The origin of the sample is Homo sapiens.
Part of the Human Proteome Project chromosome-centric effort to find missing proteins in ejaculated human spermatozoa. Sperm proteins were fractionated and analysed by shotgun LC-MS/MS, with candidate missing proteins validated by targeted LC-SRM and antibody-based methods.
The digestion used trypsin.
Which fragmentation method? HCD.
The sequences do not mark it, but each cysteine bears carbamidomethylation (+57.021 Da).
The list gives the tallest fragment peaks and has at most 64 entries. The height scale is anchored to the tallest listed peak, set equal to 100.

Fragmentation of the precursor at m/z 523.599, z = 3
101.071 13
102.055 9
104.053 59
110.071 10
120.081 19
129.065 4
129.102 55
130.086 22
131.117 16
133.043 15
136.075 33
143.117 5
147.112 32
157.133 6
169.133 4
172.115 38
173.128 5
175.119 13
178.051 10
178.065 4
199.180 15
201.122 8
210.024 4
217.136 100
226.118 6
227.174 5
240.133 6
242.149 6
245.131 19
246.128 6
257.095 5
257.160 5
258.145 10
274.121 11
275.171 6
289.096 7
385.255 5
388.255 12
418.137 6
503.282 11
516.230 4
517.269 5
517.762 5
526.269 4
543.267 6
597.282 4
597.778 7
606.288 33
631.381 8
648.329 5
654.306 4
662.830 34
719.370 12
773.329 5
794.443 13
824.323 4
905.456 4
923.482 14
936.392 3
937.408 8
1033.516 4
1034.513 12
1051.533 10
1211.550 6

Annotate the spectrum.
217.136	a2
104.053	immonium M
129.102	y1-H2O
662.830	y10^2
606.288	y9^2
136.075	immonium Y
147.112	y1
130.086	y1-NH3
245.131	b2
199.180	internal-LL-CO
133.043	immonium C(cam)
923.482	y7
101.071	immonium Q
794.443	y6
719.370	y11^2
388.255	y3
1034.513	y8-NH3
503.282	y4
274.121	internal-LC
1051.533	y8
258.145	y2-NH3
102.055	immonium E
631.381	y5
597.778	y9-NH3^2
289.096	internal-CQ
246.128	internal-LC-CO
418.137	internal-CQE
275.171	y2
242.149	internal-LQ
227.174	internal-LL
257.160	y2-H2O
517.269	y8-H2O^2
517.762	y8-NH3^2
597.282	y9-H2O^2
526.269	y8^2
1033.516	y8-H2O

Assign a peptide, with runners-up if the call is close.
MLLCQEYKDLQK - high

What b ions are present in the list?
b2.

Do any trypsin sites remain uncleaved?
1 altogether: after K8.

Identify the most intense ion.
The peak at m/z 217.136 is assigned to a2, which represents the first 2 residues (ML), charge 1+, minus CO.

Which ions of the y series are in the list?
y1, y2, y3, y4, y5, y6, y7, y8, y9, y10 and y11.